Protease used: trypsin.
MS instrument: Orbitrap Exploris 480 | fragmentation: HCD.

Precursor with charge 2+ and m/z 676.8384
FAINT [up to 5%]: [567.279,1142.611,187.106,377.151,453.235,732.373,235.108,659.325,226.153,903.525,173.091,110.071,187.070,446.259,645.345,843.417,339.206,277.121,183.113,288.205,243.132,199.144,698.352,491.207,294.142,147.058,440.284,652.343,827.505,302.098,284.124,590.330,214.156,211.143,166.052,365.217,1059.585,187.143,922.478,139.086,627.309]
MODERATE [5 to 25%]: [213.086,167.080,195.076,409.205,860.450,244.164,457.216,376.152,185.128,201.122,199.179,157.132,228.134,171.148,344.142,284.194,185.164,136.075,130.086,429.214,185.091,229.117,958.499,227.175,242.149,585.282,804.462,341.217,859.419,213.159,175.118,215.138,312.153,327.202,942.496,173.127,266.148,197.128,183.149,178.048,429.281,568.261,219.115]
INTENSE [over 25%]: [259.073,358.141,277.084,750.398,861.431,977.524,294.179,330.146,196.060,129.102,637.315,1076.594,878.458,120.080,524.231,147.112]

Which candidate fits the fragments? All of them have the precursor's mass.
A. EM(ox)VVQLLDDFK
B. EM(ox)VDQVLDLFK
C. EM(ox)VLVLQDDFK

A - EM(ox)VVQLLDDFK.

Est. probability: 0.99
Peak annotations:
259.073  b2-H2O
358.141  b3-H2O
277.084  b2
750.398  y6
861.431  y7-NH3
977.524  y8
294.179  y2
129.102  y1-H2O
637.315  y5
1076.594  y9
878.458  y7
120.080  Imm-F
524.231  y4
147.112  y1
213.086  b2-CH4SO
409.205  y3
860.450  y7-H2O
376.152  b3
201.122  int. LD-CO
199.179  int. LL-CO
228.134  int. VQ
171.148  int. VV-CO
344.142  int. LDD
130.086  y1-NH3
229.117  int. LD
227.175  int. LL
242.149  int. QL
341.217  int. VQL
312.153  b3-CH4SO
327.202  int. VVQ
199.144  int. VV
698.352  b6-H2O
440.284  int. VVQL